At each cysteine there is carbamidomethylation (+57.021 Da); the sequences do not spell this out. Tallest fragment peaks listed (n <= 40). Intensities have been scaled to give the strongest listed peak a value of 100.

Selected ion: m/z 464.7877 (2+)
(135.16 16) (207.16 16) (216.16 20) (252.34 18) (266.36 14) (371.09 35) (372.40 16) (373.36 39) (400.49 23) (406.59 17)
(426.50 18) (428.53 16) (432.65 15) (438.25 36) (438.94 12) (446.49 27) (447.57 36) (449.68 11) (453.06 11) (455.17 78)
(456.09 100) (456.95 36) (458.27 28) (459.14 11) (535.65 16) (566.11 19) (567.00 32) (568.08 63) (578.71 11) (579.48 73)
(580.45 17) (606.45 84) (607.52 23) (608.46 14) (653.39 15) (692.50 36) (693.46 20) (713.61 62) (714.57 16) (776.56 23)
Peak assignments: 252.34 -> y(2) +VK[Label:13C(6)], 579.48 -> y(5) +PVM, 713.61 -> y(6) +K[Label:13C(6)], 216.16 -> b(2) +SQ, 776.56 -> b(7), 135.16 -> y(1)-H2O, 456.09 -> precursor-H2O^2, 580.45 -> y(5)+i, 714.57 -> y(6)+i
Putative peptide: SQK[Label:13C(6)]PVMVK[Label:13C(6)] [firm, 98%]
Modified residues: a heavy SILAC label on K3 and a heavy SILAC label on K8 | Formula: C28[13C]12H73N11O11S | Calculated monoisotopic mass: 927.5614 Da | Mass error: -0.6 ppm | Matched intensity: 29% | Bonds covered: 4 of 7 | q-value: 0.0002 | Organism: Homo sapiens | Stretches of unproven order: S1-Q2, P4-M6

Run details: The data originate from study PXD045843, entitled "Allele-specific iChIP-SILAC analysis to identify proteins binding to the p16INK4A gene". In terms of species, the sample is from Homo sapiens. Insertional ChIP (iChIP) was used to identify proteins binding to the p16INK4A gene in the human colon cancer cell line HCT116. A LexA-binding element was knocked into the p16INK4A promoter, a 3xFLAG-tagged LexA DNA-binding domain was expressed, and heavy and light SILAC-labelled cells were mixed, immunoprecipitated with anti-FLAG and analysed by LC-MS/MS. Sample details: strain: HCT116; material: cells; treatment: anti-FLAG immunoprecipitation (iChIP of p16INK4A locus). Proteolysis was carried out with trypsin. For these measurements the instrument was LTQ Orbitrap Velos and fragmentation was done by CID. The fragment scans are low resolution (about ±0.5 m/z).